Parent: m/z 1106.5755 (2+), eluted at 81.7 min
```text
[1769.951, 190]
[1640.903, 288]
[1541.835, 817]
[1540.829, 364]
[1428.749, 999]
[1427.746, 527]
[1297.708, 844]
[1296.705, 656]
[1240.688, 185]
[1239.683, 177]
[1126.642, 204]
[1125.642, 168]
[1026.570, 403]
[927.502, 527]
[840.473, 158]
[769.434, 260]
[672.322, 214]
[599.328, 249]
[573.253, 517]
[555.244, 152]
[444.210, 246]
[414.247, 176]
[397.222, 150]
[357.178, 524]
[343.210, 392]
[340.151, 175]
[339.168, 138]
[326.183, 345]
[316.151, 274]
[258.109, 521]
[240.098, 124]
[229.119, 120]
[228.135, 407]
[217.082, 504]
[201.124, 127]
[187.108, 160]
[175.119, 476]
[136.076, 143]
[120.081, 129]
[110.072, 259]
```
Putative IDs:
#1 TDVQEVIMGNVVSAGLGQAPAR (99%)
Mods: none | Error: +2.1 ppm | Cleavages seen: 17 of 21 | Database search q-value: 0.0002 | Order not shown by the fragments: T1-D2, G15-L16, G17-Q18, P20-A21
Identified fragments:
175.119  y1
187.108  int(VS)
201.124  int(EV-CO)
217.082  b2
228.135  int(VQ)
229.119  int(EV)
240.098  int(QE-H2O)
258.109  int(QE)
316.151  b3
326.183  y3-NH3
339.168  int(VQE-H2O)
343.210  y3
357.178  int(VQE)
397.222  y4-NH3
414.247  y4
444.210  b4
555.244  b5-H2O
573.253  b5
599.328  y6
672.322  b6
769.434  y8
840.473  y9
927.502  y10
1026.570  y11
1125.642  y12
1126.642  y12 13C
1239.683  y13
1240.688  y13 13C
1296.705  y14
1297.708  y14 13C
1427.746  y15
1540.829  y16

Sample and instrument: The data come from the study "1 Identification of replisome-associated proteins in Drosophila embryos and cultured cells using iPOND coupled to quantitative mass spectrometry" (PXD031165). The sample was prepared from Drosophila melanogaster. Recorded for this sample: extract: iPOND streptavidin pull-down of EdU-labelled nascent chromatin; multiplexed conditions: EdU pulse and thymidine chase replicates. The proteins had been digested by trypsin. Precursors were fragmented using HCD.